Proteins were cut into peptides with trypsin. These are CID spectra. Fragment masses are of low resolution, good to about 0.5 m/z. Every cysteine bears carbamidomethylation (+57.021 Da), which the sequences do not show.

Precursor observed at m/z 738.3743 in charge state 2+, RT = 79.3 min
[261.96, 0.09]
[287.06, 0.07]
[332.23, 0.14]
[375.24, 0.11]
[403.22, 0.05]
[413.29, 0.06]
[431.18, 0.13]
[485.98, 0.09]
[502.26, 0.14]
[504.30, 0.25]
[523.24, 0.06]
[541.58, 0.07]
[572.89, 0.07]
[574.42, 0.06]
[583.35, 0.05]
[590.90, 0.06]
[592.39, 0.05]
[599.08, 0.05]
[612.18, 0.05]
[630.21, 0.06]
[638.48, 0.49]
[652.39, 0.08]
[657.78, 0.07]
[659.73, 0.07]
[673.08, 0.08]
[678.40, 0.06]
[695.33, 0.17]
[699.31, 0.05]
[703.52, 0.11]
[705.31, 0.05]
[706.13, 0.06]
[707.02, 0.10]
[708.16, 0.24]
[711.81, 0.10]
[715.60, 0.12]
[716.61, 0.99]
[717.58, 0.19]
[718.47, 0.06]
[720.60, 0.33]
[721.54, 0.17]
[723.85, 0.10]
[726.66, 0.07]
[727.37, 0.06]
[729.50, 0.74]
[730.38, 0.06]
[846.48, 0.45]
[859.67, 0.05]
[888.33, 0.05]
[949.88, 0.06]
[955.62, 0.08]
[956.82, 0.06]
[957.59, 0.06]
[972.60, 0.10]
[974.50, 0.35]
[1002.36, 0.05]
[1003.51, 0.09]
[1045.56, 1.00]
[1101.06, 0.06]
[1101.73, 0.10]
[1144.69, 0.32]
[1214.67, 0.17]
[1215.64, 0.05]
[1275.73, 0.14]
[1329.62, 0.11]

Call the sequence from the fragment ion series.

Precursor m/z 738.3743 at 2+ works out to 1474.734 Da neutral mass.

For the y series, read from the C-terminus and start from water plus a proton (19.018):
y(n) 375.24: +356.22 = a gap (residues unknown)
y(n) 504.30: +129.06 = E
y(n) 846.48: +342.18 = a gap consistent with R + W
y(n) 974.50: +128.02 = K/Q
y(n) 1045.56: +71.06 = A
y(n) 1144.69: +99.13 = V
y(n) 1275.73: +131.04 = M
Gap between the last y ion and the whole peptide (MH+): 200.01 = a gap consistent with A + E, or L/I + S, or T + V

The b ions, taken from the N-terminus, build up from a proton (1.007):
b(n) 332.23: +331.22 = a gap (residues unknown)
b(n) 431.18: +98.95 = V
b(n) 502.26: +71.08 = A
b(n) 972.60: +470.34 = a gap (residues unknown)
b(n) 1214.67: +242.07 = a gap consistent with E + L/I, or K/Q + N
b(n) 1329.62: +114.95 = D
Beyond the last b ion, up to the whole peptide (MH+, less water): 128.11 = K/Q

Given the precursor mass, the b ion at 1214.67 and the y ion at 375.24 break bonds that are 113.16 apart: L/I

Result: (200.01 Da)MVA(K/Q)(342.18 Da)ELD(K/Q), incomplete where a mass is shown. L = Leu or Ile.

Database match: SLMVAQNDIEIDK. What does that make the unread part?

Gap 200.01 -> SL (200.116)
Gap 342.18 -> NDI (342.154)
The whole peptide comes to 1474.734 Da, against 1474.734 measured.

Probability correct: 0.99
Peaks accounted for: 332.23 -> b3, 375.24 -> y3, 403.22 -> a4, 413.29 -> b4-H2O, 431.18 -> b4, 502.26 -> b5, 504.30 -> y4, 523.24 -> y9^2, 572.89 -> y10^2, 638.48 -> y11^2, 727.37 -> b7-NH3, 729.50 -> precursor-H2O^2, 846.48 -> y7, 972.60 -> b9, 974.50 -> y8, 1045.56 -> y9, 1144.69 -> y10, 1214.67 -> b11, 1215.64 -> b11 iso1, 1275.73 -> y11, 1329.62 -> b12